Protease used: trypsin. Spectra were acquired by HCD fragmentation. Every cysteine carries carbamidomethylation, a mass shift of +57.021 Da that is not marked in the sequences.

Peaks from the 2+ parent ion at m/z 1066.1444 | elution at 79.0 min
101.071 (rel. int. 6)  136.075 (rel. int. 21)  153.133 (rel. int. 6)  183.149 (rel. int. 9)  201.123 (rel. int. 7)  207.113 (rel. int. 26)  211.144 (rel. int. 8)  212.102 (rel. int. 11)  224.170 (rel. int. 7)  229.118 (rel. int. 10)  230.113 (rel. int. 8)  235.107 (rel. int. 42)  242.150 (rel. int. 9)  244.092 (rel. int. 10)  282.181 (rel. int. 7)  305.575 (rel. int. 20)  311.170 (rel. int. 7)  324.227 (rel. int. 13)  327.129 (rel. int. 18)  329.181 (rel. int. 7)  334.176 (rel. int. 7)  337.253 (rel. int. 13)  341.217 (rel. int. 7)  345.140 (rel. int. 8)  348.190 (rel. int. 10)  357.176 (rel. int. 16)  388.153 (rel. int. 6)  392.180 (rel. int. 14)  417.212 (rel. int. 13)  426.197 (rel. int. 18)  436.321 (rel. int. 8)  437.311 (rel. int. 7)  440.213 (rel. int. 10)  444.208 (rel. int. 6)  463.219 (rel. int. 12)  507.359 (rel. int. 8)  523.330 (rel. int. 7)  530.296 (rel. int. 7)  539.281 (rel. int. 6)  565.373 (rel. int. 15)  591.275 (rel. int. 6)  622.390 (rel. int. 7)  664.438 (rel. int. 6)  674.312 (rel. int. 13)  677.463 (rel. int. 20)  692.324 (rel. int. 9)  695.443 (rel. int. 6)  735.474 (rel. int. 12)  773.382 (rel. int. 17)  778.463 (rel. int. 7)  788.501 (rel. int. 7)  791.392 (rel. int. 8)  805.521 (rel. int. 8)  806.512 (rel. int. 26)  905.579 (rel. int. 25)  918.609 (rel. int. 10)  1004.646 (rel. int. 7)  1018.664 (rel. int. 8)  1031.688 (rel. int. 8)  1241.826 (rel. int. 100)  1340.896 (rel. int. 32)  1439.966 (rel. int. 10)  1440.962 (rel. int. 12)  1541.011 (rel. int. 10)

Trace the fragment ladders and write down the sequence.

With m/z 1066.1444 and charge 2+, the precursor has a neutral mass of 2130.274 Da.

For the y series, read from the C-terminus and start from water plus a proton (19.018):
y1 153.133: +134.115 = K(+6.02)
y2 224.170: +71.037 = A
y3 337.253: +113.083 = L/I
y4 436.321: +99.068 = V
y5 507.359: +71.038 = A
y7 677.463: +170.104 = possibly A + V, or G + L/I (order not shown)
y8 805.521: +128.058 = Q
y9 918.609: +113.088 = L/I
y10 1031.688: +113.079 = L/I
y12 1241.826: +210.138 = possibly L/I + P (order not shown)
y13 1340.896: +99.070 = V
y14 1439.966: +99.070 = V
y15 1541.011: +101.045 = T
Remainder from the last y ion to MH+: 590.27 = a gap, not read here

b ladder, read from the N-terminal end, beginning with a proton (1.007):
b2 235.107: +234.100 = possibly A + Y, or F + S, or H + P (order not shown)
b3 348.190: +113.083 = L/I
b4 463.219: +115.029 = D
b5 591.275: +128.056 = Q
b6 692.324: +101.049 = T
b7 791.392: +99.068 = V

These steps get as far as [gap 234.100]LDQTVV[gap 210.138]LLQ[gap 170.104]AVLAK[Label:13C(6)], leaving the gaps open. Each L may be isoleucine.

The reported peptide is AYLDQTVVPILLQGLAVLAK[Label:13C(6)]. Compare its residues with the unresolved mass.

- AY: calculated 234.100, observed 234.100
- PI: calculated 210.137, observed 210.138
- GL: calculated 170.106, observed 170.104
Its calculated mass is 2130.276 Da, and the precursor gives 2130.274.

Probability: 0.99
Fragment matches: {"Q immonium": 101.071, "Y immonium": 136.075, "y1": 153.133, "PI-CO internal": 183.149, "TV internal": 201.123, "a2": 207.113, "PI internal": 211.144, "QT-H2O internal": 212.102, "y2": 224.170, "LD internal": 229.118, "QT internal": 230.113, "b2": 235.107, "LQ internal": 242.150, "DQ internal": 244.092, "QTV-H2O internal": 311.170, "PIL internal": 324.227, "DQT-H2O internal": 327.129, "QTV internal": 329.181, "y3": 337.253, "GLAV internal": 341.217, "DQT internal": 345.140, "b3": 348.190, "LDQ internal": 357.176, "YLD internal": 392.180, "y4": 436.321, "PILL internal": 437.311, "DQTV internal": 444.208, "b4": 463.219, "y5": 507.359, "PILLQ internal": 565.373, "b5": 591.275, "PILLQG internal": 622.390, "b6-H2O": 674.312, "y7": 677.463, "b6": 692.324, "b7-H2O": 773.382, "y8-NH3": 788.501, "b7": 791.392, "y8": 805.521, "y9": 918.609, "y10": 1031.688, "y12": 1241.826, "y13": 1340.896, "y14": 1439.966, "y14 M+1": 1440.962, "y15": 1541.011}